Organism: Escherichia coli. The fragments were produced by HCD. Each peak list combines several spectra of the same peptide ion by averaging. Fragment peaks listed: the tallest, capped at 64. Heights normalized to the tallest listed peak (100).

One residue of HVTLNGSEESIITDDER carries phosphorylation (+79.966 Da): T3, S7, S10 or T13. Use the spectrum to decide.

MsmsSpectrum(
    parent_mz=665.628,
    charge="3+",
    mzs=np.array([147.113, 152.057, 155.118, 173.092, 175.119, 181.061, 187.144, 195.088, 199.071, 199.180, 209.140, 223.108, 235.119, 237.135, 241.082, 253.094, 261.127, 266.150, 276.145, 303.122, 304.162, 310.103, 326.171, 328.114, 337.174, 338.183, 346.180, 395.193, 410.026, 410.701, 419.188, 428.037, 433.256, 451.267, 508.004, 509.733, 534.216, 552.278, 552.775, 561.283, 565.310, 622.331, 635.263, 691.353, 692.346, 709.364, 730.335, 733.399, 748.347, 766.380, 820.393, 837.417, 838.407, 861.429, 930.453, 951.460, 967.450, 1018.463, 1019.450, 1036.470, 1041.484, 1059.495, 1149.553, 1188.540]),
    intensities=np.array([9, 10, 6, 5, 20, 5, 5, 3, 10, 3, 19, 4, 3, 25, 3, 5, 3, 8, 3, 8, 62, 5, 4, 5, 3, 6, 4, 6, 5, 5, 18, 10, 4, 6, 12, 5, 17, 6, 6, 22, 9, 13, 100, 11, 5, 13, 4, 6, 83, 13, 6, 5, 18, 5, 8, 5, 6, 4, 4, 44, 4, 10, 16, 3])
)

Localization to S10 is in line with b7 at 709.364, b8 at 838.407 and b9 at 967.450; localization to S7 is not. The site that agrees with y6 at 748.347 and y7 at 861.429 is S10 and not T13. The modification must be on S10, not on T3, to fit b6 at 622.331, b7 at 709.364 and b8 at 838.407. It is on S10, making the peptide HVTLNGSEES(ph)IITDDER.

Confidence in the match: 0.99
Annotated peaks:
- y1, 175.119
- a2, 209.140
- b2, 237.135
- y2, 304.162
- b3, 338.183
- b7-H2O++, 346.180
- b8-H2O++, 410.701
- y3, 419.188
- b4-H2O, 433.256
- b4, 451.267
- y4, 534.216
- b5, 565.310
- b6, 622.331
- y5, 635.263
- b7-H2O, 691.353
- b7-H2O iso1, 692.346
- b7, 709.364
- y6-H2O, 730.335
- y6, 748.347
- b8-H2O, 820.393
- b8, 838.407
- y7, 861.429
- y8-H3PO4, 930.453
- b9, 967.450
- b10-H3PO4, 1036.470
- y9-H3PO4, 1059.495
- b11-H3PO4, 1149.553
- y10-H3PO4, 1188.540